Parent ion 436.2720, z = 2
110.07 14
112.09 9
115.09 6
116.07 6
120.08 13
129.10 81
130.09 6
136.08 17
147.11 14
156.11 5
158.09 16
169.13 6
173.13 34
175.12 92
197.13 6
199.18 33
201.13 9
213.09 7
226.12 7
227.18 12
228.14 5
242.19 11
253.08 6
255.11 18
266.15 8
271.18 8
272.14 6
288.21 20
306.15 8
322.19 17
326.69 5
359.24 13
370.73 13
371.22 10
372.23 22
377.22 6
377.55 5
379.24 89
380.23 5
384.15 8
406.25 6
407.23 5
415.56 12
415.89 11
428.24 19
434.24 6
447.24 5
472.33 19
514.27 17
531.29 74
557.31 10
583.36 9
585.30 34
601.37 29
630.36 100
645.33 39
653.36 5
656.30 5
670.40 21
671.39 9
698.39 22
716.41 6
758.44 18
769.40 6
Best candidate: LKVNELR (fair, 75%); or KIVDQIR (speculative, 25%)
The fragments do not clearly separate these candidates.
Matched peaks, assuming the first:
110.07 14 none
112.09 9 imm. R-NH3
115.09 6 none
116.07 6 none
120.08 13 none
129.10 81 none
130.09 6 none
136.08 17 none
147.11 14 none
156.11 5 none
158.09 16 y1-NH3
169.13 6 none
173.13 34 none
175.12 92 y1
197.13 6 none
199.18 33 none
201.13 9 none
213.09 7 none
226.12 7 none
227.18 12 none
228.14 5 none
242.19 11 b2
253.08 6 none
255.11 18 none
266.15 8 y4^2+
271.18 8 y2-NH3
272.14 6 none
288.21 20 y2
306.15 8 none
322.19 17 none
326.69 5 none
359.24 13 none
370.73 13 y6-H2O^2+
371.22 10 y6-NH3^2+
372.23 22 none
377.22 6 none
377.55 5 none
379.24 89 none
380.23 5 none
384.15 8 none
406.25 6 none
407.23 5 none
415.56 12 none
415.89 11 none
428.24 19 none
434.24 6 none
447.24 5 none
472.33 19 none
514.27 17 y4-NH3
531.29 74 y4
557.31 10 none
583.36 9 none
585.30 34 none
601.37 29 none
630.36 100 y5
645.33 39 none
653.36 5 none
656.30 5 none
670.40 21 none
671.39 9 none
698.39 22 none
716.41 6 none
758.44 18 y6
769.40 6 none

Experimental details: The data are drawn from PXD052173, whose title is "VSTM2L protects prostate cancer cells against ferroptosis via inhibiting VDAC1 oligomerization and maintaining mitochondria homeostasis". The material is from Homo sapiens. The sample: strain: LNCaP; material: cells; health: prostate cancer; genotype: overexpression of Flag-VDAC1; treatment: anti-Flag pull-down of VDAC1; extract: anti-Flag immunoprecipitate, gel bands. The proteins underwent trypsin digestion. Precursors were fragmented using HCD; instrument: Q Exactive HF.